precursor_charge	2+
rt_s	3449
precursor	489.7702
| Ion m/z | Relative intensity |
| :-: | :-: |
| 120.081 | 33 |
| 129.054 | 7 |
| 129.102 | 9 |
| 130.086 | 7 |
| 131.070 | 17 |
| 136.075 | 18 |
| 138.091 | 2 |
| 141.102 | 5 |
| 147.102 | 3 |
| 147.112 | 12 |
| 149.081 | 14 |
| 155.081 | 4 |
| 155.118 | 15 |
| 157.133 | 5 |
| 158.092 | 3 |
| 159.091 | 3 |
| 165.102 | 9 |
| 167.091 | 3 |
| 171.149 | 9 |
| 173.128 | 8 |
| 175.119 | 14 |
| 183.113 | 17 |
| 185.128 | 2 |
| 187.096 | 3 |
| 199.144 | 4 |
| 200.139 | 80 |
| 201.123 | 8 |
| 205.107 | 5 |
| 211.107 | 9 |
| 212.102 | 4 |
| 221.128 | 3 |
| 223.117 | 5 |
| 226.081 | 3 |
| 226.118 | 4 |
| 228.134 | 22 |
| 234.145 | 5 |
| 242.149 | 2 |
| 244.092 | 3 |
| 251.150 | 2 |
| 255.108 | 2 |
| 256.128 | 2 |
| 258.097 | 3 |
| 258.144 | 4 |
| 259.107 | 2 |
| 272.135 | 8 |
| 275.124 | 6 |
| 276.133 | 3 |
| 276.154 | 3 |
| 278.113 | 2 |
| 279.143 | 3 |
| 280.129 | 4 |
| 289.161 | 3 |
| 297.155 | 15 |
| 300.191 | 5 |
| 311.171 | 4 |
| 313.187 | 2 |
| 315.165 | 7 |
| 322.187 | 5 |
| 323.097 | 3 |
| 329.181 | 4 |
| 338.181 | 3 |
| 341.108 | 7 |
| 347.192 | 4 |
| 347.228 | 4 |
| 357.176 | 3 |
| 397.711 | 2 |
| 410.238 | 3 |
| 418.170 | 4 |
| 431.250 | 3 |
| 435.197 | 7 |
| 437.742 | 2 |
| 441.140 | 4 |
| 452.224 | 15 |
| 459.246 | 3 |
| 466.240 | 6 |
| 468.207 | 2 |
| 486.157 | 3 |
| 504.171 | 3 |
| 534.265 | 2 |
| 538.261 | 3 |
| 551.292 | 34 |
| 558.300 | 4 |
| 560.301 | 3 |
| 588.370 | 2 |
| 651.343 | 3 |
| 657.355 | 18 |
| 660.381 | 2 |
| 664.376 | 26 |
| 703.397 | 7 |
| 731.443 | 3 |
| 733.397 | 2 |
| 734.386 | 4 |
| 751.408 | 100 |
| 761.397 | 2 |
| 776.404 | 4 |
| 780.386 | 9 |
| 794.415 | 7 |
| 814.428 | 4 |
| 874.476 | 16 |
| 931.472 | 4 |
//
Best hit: NLSIVYNR, very strong
Precursor mass error: -3.7 ppm; Explained intensity: 51%; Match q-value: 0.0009; Precursor neutral mass: 977.526 Da; Order not fixed by the main ion series: N1-L2
What each peak is: 136.075 is imm(Y) | 158.092 is y1-NH3 | 173.128 is int. LS-CO | 175.119 is y1 | 183.113 is int. LS-H2O | 200.139 is a2 | 201.123 is int. LS | 211.107 is b2-NH3 | 228.134 is b2 | 272.135 is y2-NH3 | 278.113 is int. YN | 289.161 is y2 | 297.155 is b3-H2O | 300.191 is int. SIV | 315.165 is b3 | 410.238 is b4-H2O | 435.197 is y3-NH3 | 452.224 is y3 | 534.265 is y4-NH3 | 551.292 is y4 | 664.376 is y5 | 733.397 is y6-H2O | 734.386 is y6-NH3 | 751.408 is y6

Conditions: Sampled organism(s): Marchantia polymorpha. Protein digestion was performed with trypsin. The instrument was Orbitrap Exploris 480, and the fragmentation method was HCD.